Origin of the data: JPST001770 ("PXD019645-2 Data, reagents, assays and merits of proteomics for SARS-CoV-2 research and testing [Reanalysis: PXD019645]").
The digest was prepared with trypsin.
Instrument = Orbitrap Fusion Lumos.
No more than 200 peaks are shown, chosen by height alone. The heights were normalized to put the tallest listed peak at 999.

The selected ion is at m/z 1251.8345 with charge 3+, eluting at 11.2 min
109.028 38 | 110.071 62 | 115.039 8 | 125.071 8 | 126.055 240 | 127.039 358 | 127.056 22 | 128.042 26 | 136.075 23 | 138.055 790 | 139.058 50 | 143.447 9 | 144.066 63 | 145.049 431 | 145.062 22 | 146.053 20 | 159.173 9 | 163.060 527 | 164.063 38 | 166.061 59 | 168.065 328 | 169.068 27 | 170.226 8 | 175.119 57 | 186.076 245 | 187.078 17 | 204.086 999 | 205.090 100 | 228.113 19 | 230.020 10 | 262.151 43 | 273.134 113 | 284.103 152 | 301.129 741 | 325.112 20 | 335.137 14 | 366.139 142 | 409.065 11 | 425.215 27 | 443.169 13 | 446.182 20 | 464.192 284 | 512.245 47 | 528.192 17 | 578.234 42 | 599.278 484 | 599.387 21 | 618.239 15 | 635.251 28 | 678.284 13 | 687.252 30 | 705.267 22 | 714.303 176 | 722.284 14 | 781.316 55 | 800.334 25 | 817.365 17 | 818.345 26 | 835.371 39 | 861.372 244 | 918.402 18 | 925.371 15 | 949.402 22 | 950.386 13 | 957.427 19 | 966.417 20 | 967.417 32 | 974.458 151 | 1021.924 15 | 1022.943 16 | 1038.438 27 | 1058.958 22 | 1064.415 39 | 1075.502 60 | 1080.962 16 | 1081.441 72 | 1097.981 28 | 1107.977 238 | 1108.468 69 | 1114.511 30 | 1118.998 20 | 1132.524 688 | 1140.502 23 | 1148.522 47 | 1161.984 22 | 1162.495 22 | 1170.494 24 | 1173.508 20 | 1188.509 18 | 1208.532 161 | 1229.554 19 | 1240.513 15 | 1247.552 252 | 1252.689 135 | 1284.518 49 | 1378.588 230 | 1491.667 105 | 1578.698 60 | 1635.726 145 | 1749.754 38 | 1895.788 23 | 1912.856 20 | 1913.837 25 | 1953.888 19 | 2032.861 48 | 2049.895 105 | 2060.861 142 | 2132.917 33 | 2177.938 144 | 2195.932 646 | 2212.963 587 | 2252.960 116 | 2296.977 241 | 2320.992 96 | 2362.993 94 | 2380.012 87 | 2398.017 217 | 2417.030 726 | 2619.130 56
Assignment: YHYN(HexNAc2Hex7)GSLMDGTLFDSSYSR
ID confidence: 90%
PTMs: an N-glycan of composition HexNAc2Hex7 on N4 | Bonds covered: 18 of 18
Ions assigned: 110.07 imm. H | 136.08 imm. Y | 138.06 ox HexNAc fragment | 139.06 ox HexNAc fragment isotope | 144.07 ox HexNAc fragment | 168.07 ox HexNAc-2H2O | 169.07 ox HexNAc-2H2O isotope | 175.12 y1 | 186.08 ox HexNAc-H2O | 187.08 ox HexNAc-H2O isotope | 204.09 ox HexNAc | 205.09 ox HexNAc isotope | 262.15 y2 | 273.13 a2 | 301.13 b2 | 335.14 internal-YNG | 366.14 ox HexHexNAc | 425.22 y3 | 446.18 b3-18 | 464.19 b3 | 512.25 y4 | 528.19 ox Hex2HexNAc | 578.23 b4 | 599.28 y5 | 635.25 b5 | 705.27 b6-17 | 714.30 y6 | 722.28 b6 | 817.37 b7-18 | 818.35 b7-17 | 835.37 b7 | 861.37 y7 | 957.43 y8-17 | 966.42 b8 | 974.46 y8 | 1064.42 b9-17 | 1075.50 y9 | 1081.44 b9 | 1114.51 y10-18 | 1132.52 y10 | 1208.53 Y1^2+ | 1247.55 y11 | 1378.59 y12 | 1491.67 y13 | 1578.70 y14 | 1635.73 y15 | 1749.75 y16 | 1895.79 y17-17 | 2032.86 y18-17 | 2049.90 y18 | 2212.96 Y0 | 2619.13 Y2